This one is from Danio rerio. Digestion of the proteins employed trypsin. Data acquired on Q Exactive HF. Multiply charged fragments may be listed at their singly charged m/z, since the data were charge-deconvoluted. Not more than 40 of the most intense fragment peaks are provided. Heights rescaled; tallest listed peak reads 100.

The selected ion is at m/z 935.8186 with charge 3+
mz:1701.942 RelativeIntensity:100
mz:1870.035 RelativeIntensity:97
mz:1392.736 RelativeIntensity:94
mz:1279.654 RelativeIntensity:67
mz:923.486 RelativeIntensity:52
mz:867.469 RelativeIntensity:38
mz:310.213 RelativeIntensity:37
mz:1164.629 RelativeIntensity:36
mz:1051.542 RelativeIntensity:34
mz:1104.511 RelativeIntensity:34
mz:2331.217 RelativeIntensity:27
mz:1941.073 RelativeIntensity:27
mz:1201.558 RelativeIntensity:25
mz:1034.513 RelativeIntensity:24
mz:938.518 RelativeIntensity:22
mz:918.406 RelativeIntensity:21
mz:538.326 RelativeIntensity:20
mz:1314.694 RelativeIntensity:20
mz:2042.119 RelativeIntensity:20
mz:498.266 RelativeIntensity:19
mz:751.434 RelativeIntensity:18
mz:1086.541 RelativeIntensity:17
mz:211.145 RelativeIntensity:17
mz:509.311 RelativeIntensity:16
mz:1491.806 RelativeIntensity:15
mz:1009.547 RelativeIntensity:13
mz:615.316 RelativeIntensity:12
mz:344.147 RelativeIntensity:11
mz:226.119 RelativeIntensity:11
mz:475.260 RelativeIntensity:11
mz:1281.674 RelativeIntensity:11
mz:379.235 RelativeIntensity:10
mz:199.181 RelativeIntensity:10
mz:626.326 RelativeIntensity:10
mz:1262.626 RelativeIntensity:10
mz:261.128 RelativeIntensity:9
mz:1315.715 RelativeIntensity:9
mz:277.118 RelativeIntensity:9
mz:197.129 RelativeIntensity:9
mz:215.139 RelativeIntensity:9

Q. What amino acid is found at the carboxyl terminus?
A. Lysine, written K.

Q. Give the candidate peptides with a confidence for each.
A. LTLM(+15.99)C(+57.02)ETAPAPLVLDLQGDLESFKK (prob. 0.99)

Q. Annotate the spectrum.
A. {"y4": 509.31, "y6": 751.43, "y8": 923.49, "y9": 1051.54, "y10": 1164.63, "y11": 1279.65, "y12": 1392.74, "y13": 1491.81, "y15": 1701.94, "y17": 1870.04, "y18": 1941.07, "y19": 2042.12, "b2": 215.14, "b4": 475.26, "b10": 1104.51, "b11": 1201.56, "y9-17": 1034.51, "y11-17": 1262.63, "b2-18": 197.13, "b3-18": 310.21, "b8-18": 918.41, "PL internal": 211.15, "LM(+15.99) internal": 261.13, "PAPL internal": 379.24, "PLVLD internal": 538.33}

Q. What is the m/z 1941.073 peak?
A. Peak at m/z 1941.073, assigned y18: the last 18 residues (APAPLVLDLQGDLESFKK), charge 1+.

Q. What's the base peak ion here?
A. m/z 1701.942 corresponds to y15, i.e. the last 15 residues (PLVLDLQGDLESFKK), charge 1+.

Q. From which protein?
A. Rho GDP-dissociation inhibitor 1 (arhgdia, Q802W6), residues 74 to 98.

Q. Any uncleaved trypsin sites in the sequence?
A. Yes, 1: after K24.